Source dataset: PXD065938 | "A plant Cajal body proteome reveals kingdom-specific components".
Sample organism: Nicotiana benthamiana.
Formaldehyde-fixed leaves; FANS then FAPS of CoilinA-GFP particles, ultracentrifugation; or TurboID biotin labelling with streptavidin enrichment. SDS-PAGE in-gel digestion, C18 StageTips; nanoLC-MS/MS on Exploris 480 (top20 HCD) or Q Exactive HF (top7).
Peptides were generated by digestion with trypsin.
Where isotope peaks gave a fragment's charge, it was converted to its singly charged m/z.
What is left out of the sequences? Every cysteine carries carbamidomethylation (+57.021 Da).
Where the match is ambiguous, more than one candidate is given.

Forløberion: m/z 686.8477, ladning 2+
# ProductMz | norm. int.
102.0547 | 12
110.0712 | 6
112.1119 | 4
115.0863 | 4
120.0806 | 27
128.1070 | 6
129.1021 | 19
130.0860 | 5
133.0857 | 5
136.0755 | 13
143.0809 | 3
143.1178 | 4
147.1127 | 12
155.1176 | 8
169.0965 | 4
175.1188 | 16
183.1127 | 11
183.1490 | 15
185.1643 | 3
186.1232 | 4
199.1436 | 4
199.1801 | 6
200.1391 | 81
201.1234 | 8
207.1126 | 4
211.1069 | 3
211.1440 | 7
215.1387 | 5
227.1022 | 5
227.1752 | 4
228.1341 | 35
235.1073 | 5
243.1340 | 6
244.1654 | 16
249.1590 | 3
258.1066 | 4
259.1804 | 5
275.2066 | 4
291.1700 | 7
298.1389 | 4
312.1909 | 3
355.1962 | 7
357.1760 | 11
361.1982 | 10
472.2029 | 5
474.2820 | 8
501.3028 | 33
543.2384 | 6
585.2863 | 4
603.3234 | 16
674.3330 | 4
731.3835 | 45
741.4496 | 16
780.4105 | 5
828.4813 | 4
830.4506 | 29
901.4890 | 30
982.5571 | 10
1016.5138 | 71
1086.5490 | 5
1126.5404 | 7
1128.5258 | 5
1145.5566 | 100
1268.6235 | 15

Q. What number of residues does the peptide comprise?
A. 11 residues long.

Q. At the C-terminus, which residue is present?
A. Arginine, R.

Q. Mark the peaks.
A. y(1) +R = 175.1188, y(2) +W = 361.1982, y(3) +L = 474.2820, y(4) +E = 603.3234, y(5) +Q = 731.3835, y(6) +V = 830.4506, y(7) +A = 901.4890, y(8) +D = 1016.5138, y(9) +E = 1145.5566, b(2) +NL = 228.1341, b(3) +E = 357.1760, b(4) +D = 472.2029, b(5) +A = 543.2384, y(9)-NH3 = 1128.5258, b(2)-NH3 = 211.1069, a(2) = 200.1391, int. LE-CO = 215.1387, int. LE = 243.1340, int. QE = 258.1066, Imm-E = 102.0547

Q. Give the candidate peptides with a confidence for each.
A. {"NLEDAVQELWR": "secure"}